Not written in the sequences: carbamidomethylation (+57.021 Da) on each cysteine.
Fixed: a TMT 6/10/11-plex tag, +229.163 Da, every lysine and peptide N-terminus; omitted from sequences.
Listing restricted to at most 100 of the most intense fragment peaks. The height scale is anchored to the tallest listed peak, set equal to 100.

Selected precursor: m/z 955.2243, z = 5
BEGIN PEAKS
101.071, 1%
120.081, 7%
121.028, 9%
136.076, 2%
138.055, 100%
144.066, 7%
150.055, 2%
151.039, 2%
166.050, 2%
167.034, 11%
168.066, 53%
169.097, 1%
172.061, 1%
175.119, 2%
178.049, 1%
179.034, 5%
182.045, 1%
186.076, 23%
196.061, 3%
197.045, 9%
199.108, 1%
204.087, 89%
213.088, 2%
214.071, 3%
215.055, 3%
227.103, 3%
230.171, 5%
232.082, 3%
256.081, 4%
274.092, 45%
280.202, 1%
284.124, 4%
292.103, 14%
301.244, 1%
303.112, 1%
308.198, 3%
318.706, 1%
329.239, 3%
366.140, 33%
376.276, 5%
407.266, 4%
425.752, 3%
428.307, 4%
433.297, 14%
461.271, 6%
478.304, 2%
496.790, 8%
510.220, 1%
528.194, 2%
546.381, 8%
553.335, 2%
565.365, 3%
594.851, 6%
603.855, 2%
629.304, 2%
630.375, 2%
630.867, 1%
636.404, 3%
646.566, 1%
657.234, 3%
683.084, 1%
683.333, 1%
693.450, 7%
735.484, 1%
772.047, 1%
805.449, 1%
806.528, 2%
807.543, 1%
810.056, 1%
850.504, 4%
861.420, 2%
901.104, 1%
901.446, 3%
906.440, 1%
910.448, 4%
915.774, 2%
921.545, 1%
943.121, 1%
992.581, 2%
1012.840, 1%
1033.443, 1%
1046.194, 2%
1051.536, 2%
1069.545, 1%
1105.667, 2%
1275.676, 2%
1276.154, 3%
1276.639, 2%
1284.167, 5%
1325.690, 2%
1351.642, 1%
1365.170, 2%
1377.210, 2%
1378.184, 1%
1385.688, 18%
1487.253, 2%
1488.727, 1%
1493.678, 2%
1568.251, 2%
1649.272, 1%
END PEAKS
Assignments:
  138.055 HexNAc fragment
  204.087 HexNAc
  168.066 HexNAc-2H2O
  274.092 NeuAc-H2O
  366.140 HexHexNAc
  186.076 HexNAc-H2O
  292.103 NeuAc
  496.790 b8++
  144.066 HexNAc fragment
  120.081 Imm-F
  594.851 b10-H2O++
  461.271 b7++
  230.171 intact tag
  1284.167 Y0++
  850.504 b6
  428.307 b2
  425.752 b6++
  657.234 HexHexNAcNeuAc
  329.239 b1
  636.404 b4
  565.365 b3
  175.119 y1
  553.335 b9++
  992.581 b8
  136.076 Imm-Y
  528.194 Hex2HexNAc
  630.375 b11-H2O++
  1105.667 b9
  603.855 b10++
  1487.253 Y2++
  629.304 y5
  921.545 b7
  805.449 b14++
  101.071 Imm-Q
  318.706 b4++
  301.244 a1
Match: VVHAVDAALTAFNAQSN(HexNAc4Hex5NeuAc2)GSYFR
Match probability: 90%
Lower-ranked matches: none close
PTMs: an N-glycan of composition HexNAc4Hex5NeuAc2 on N17
Calculated mass: 4771.0856 Da
Precursor mass error: -0.1 ppm
Matched intensity: 70%
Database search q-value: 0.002
Protein's organism: Canis lupus

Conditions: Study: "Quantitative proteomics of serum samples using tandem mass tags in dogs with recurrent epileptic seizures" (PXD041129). The biological material was derived from Canis lupus. Serum proteomes of dogs were compared across four groups: healthy controls, idiopathic epilepsy with antiepileptic medication, idiopathic epilepsy without medication, and structural epilepsy. Samples were labeled with TMT six-plex and pooled with an internal standard. Recorded for this sample: material: serum. Enzyme: trypsin. The peptides were measured on Q Exactive.